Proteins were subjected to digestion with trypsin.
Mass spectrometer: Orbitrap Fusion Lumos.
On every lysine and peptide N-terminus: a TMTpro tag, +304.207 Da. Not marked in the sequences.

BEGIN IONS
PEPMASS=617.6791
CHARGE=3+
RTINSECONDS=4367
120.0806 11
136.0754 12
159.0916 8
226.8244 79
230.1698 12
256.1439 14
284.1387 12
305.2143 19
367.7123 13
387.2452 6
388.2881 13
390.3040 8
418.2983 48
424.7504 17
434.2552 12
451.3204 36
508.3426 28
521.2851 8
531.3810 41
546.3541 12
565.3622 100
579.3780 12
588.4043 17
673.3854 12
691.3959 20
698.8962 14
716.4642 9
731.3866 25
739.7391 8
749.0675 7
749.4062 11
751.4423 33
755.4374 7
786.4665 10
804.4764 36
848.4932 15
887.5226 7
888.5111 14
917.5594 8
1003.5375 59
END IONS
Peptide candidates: {"LIGQGDDPWGGK": "99%"}
Elemental formula: C71[13C]14H133N17[15N]4O24 | Calculated mass: 1850.0183 Da | Error: -1.6 ppm | Explained intensity: 59% | Bonds covered: 10 of 11 | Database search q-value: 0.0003 | Order not fixed by the main ion series: G5-D6
Ion assignments: 159.0916 imm(W) | 256.1439 PW-CO internal | 284.1387 PW internal | 305.2143 intact tag | 367.7123 y4-NH3^2+ | 390.3040 a1 | 418.2983 b1 | 424.7504 y5^2+ | 451.3204 y1 | 508.3426 y2 | 531.3810 b2 | 565.3622 y3 | 588.4043 b3 | 716.4642 b4 | 751.4423 y4 | 848.4932 y5 | 888.5111 b6 | 1003.5375 b7